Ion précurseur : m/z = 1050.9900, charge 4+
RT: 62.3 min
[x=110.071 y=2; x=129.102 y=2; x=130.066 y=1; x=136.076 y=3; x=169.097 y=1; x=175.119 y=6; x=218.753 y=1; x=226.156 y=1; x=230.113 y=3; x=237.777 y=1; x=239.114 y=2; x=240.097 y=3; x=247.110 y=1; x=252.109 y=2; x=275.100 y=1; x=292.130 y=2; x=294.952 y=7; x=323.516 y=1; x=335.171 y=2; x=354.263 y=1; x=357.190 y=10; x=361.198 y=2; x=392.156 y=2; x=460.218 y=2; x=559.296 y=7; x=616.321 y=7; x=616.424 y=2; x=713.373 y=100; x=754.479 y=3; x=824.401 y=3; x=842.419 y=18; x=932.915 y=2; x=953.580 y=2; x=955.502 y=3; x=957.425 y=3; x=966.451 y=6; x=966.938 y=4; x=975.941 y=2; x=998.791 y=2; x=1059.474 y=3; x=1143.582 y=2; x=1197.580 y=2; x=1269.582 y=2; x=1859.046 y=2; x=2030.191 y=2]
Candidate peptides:
- ETMNPHDIVQDAIHN(+0.98)FSPAYQQYTQQSTLEPGPTWR (confidence 0.25)
- ETMN(+0.98)PHDIVQDAIHNFSPAYQQYTQQSTLEPGPTWR (confidence 0.25)
- ETMNPHDIVQ(+0.98)DAIHNFSPAYQQYTQQSTLEPGPTWR (confidence 0.20)
- ETMNPHDIVQDAIHNFSPAYQQ(+0.98)YTQQSTLEPGPTWR (confidence 0.05)
- anything else (confidence 0.25)
Neutral mass: 4199.931 Da
Peak assignments (top candidate): 713.37: y6, 842.42: y7, 357.19: y6^2, 559.30: y4, 616.32: y5, 175.12: y1, 966.94: b17-H2O^2, 824.40: y7-H2O, 136.08: imm Y, 230.11: internal-TQ, 955.50: y8, 1143.58: y10, 975.94: b17^2, 361.20: y2, 292.13: internal-YQ, 1269.58: b22^2, 460.22: internal-PAYQ, 110.07: imm H, 169.10: internal-PA

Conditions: Source species: Homo sapiens. The proteins were cleaved with trypsin. The technique used to fragment the peptides was HCD.